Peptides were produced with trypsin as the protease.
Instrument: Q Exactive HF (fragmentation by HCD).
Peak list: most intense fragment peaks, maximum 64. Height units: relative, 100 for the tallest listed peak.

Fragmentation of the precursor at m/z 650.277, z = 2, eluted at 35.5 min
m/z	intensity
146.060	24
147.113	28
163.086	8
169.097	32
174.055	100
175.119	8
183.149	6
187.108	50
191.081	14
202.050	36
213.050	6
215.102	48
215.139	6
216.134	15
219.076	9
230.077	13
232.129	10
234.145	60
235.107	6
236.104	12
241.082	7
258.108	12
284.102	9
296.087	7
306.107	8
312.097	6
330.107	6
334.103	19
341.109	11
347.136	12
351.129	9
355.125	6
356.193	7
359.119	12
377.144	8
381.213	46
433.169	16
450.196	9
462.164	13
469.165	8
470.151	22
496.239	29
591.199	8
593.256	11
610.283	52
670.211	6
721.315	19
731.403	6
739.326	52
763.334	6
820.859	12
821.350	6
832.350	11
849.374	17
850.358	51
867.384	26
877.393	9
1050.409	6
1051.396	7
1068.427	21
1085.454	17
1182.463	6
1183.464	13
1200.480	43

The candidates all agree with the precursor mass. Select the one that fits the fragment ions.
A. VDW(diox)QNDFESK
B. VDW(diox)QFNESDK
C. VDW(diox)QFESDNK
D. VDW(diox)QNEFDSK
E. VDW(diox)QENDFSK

E fits best. b and y ions matched to peaks: 8 for A, 7 for B, 7 for C, 9 for D and 11 for E.

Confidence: 90%
Peak labels: 147.113 = y1 | 187.108 = a2 | 215.102 = b2 | 216.134 = y2-18 | 230.077 = internal ND | 234.145 = y2 | 235.107 = internal FS | 258.108 = internal QE | 306.107 = internal DW(diox)-28 | 334.103 = internal DW(diox) | 341.109 = internal END-18 | 347.136 = internal W(diox)Q | 359.119 = internal END | 377.144 = internal NDF | 381.213 = y3 | 433.169 = b3 | 462.164 = internal DW(diox)Q | 496.239 = y4 | 593.256 = y5-17 | 610.283 = y5 | 721.315 = y6-18 | 739.326 = y6 | 849.374 = y7-18 | 850.358 = y7-17 | 867.384 = y7 | 1068.427 = y8-17 | 1085.454 = y8 | 1182.463 = y9-18 | 1200.480 = y9